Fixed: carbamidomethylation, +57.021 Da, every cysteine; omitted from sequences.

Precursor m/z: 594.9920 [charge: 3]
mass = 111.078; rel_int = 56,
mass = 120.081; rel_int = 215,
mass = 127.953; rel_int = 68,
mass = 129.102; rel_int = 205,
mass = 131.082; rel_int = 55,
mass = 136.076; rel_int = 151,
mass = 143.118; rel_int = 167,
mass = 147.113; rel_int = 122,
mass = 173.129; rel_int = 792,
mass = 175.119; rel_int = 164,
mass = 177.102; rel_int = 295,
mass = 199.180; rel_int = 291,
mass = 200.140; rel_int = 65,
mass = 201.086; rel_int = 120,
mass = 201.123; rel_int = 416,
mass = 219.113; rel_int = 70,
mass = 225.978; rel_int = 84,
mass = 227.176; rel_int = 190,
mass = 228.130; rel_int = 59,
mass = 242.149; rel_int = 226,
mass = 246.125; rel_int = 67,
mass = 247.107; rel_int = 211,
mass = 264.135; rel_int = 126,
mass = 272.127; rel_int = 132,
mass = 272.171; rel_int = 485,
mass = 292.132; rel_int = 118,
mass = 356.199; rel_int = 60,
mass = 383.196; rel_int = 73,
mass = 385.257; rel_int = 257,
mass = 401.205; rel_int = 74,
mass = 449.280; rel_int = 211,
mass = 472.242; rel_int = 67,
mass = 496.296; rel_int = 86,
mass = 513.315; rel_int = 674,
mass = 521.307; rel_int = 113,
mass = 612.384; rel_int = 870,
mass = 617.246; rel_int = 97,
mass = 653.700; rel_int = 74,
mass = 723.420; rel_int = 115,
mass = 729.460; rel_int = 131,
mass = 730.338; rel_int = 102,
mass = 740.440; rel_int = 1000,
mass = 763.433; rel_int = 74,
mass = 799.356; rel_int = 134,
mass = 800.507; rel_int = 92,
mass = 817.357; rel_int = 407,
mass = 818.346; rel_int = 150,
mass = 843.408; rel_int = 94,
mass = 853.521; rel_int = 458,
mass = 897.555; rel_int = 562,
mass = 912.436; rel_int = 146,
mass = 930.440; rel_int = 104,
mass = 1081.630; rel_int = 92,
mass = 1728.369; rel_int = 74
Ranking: {"TVAEATEDILQVQLPR": 0.99}
Elemental formula: C77H131N21O27
Mass error: +1.0 ppm
Share of listed intensity explained: 64%
Backbone bonds with an ion: 12 of 15
Observed mass: 1781.954 Da
Labelled peaks: 173.129 is a2+, 175.119 is y1+, 199.180 is internal IL-CO, 201.086 is internal AE, 201.123 is b2+, 227.176 is internal IL, 242.149 is internal LQ, 272.171 is y2+, 383.196 is b4-H2O+, 385.257 is y3+, 401.205 is b4+, 472.242 is b5+, 496.296 is y4-NH3+, 513.315 is y4+, 612.384 is y5+, 723.420 is y6-NH3+, 740.440 is y6+, 799.356 is b8-H2O+, 817.357 is b8+, 853.521 is y7+, 912.436 is b9-H2O+, 930.440 is b9+, 1081.630 is y9+

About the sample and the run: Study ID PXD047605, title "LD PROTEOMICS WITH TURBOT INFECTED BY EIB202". organism=Scophthalmus maximus. The protease used was trypsin. Mass spectrometer: Q Exactive HF. Fragmentation method: HCD.